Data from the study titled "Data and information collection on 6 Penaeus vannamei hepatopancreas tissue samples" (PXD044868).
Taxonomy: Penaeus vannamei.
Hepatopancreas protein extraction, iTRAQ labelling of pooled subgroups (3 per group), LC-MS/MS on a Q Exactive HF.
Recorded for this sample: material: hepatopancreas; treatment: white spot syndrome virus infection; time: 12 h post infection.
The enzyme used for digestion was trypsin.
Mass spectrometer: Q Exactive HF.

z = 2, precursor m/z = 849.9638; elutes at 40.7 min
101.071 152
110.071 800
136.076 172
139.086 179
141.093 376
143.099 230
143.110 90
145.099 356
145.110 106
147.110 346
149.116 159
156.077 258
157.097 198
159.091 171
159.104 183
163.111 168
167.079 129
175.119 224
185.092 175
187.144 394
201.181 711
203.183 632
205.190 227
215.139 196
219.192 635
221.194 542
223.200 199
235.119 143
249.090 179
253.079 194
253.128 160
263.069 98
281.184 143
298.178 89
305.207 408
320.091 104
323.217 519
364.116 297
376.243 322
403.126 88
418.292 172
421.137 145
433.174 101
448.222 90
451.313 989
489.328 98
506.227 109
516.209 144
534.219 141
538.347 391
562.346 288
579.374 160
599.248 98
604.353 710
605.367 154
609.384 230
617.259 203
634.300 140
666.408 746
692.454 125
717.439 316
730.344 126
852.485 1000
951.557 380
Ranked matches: {"TITM[Oxidation]DGLVWGASK[iTRAQ8plex]": 0.90}
PTMs: oxidation on M4 and an iTRAQ 8-plex tag on K13 | Molecular formula: C68[13C]7H123N18[15N]O23S | Precursor error: +9.7 ppm | Explained intensity: 31% | Bonds covered: 7 of 12 | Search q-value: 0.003 | Protein: Elongation factor 1-beta (C7M84_016369, A0A3R7Q0U5) | Taxon: Penaeus vannamei
Interpreted peaks: 451.313 = y1 | 538.347 = y2 | 609.384 = y3 | 666.408 = y4 | 852.485 = y5 | 951.557 = y6 | 215.139 = b2 | 298.178 = b3-H2O | 617.259 = b6-H2O | 730.344 = b7-H2O | 187.144 = a2 | 320.091 = M[Oxidation]DG internal | 364.116 = TM[Oxidation]D internal | 421.137 = TM[Oxidation]DG internal | 433.174 = M[Oxidation]DGL internal | 159.091 = W immonium